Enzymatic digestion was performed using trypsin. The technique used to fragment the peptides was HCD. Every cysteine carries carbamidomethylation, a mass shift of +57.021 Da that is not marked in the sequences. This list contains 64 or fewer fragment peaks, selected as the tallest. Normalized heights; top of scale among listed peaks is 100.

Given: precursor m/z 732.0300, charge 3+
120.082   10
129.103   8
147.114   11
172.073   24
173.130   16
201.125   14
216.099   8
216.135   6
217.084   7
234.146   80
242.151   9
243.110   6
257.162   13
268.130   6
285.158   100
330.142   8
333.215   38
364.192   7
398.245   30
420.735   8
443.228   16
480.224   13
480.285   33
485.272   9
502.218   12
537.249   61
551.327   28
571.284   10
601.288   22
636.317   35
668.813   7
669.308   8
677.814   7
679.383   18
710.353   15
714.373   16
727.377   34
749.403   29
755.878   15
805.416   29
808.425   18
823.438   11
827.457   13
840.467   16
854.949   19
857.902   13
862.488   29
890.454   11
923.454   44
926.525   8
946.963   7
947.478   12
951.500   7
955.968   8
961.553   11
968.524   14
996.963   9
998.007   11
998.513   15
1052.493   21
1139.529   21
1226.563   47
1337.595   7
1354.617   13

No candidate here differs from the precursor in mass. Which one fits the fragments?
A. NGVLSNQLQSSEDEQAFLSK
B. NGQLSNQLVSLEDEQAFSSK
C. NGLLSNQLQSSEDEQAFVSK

NGLLSNQLQSSEDEQAFVSK, listed as C.

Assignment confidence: firm, 99%
Marked peaks:
147.11	y1
234.15	y2
333.22	y3
480.29	y4
551.33	y5
679.38	y6
808.43	y7
923.45	y8
1052.49	y9
1139.53	y10
1226.56	y11
1354.62	y12
677.81	y12²⁺
172.07	b2
285.16	b3
398.25	b4
485.27	b5
727.38	b7
840.47	b8
968.52	b9
129.10	y1-H2O
216.14	y2-H2O
1337.60	y12-NH3
668.81	y12-H2O²⁺
268.13	b3-NH3
710.35	b7-NH3
823.44	b8-NH3
951.50	b9-NH3
257.16	a3
173.13	internal-LS-CO
201.13	internal-LS
216.10	internal-QS
217.08	internal-SE
242.15	internal-QL
243.11	internal-NQ
330.14	internal-SNQ
443.23	internal-LSNQ
120.08	immonium F